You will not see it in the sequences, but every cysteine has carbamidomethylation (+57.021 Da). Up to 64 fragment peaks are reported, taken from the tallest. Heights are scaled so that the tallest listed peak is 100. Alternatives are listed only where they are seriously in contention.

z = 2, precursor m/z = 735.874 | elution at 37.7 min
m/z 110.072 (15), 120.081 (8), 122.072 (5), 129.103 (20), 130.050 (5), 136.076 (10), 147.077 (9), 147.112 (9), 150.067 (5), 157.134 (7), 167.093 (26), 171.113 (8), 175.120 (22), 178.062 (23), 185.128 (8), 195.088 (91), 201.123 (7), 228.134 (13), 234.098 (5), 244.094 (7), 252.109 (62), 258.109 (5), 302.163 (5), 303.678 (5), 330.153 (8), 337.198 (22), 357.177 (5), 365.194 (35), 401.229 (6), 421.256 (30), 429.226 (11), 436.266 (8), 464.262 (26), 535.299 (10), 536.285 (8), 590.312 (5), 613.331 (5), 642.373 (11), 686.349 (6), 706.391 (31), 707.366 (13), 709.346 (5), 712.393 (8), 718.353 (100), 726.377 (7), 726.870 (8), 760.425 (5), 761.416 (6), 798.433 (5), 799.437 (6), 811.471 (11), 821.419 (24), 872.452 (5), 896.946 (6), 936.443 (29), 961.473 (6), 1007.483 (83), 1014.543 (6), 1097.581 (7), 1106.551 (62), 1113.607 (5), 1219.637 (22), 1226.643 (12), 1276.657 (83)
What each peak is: 175.120 = y_1 +R | 421.256 = y_3 +FV | 536.285 = y_4 +D | 706.391 = y_6 +AV | 821.419 = y_7 +D | 936.443 = y_8 +D | 1007.483 = y_9 +A | 1106.551 = y_10 +V | 1219.637 = y_11 +L | 1276.657 = y_12 +G | 707.366 = y_13++ +H | 195.088 = b_2 +GH | 252.109 = b_3 +G | 365.194 = b_4 +L | 464.262 = b_5 +V | 535.299 = b_6 +A | 234.098 = b_3-H2O | 167.093 = a_2 | 337.198 = a_4 | 436.266 = a_5 | 726.870 = p-H2O++ | 171.113 = internal GL | 110.072 = H immonium | 120.081 = F immonium
Ranked matches:
1. GHGLVADDAVDFVR - 99%
Chemical formula: C64H99N19O21
Share of listed intensity explained: 64%
Backbone bonds with an ion: 11 of 13
Measured neutral mass: 1469.733 Da
Order not fixed by the main ion series: A9-V10, F12-V13

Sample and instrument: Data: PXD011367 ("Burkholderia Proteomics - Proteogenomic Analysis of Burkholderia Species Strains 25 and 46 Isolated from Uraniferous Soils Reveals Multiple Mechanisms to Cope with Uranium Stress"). Species sampled: Burkholderia sp. H5.7(2011). Experimental condition: strain: SRS-46; genome: SAMN08567954; material: cells; treatment: uranyl nitrate; dose: 1000 µM uranium; time: 1 day; medium: 4 M medium with 0.04% yeast extract. Digestion was done with trypsin. Analysis was carried out on Q Exactive.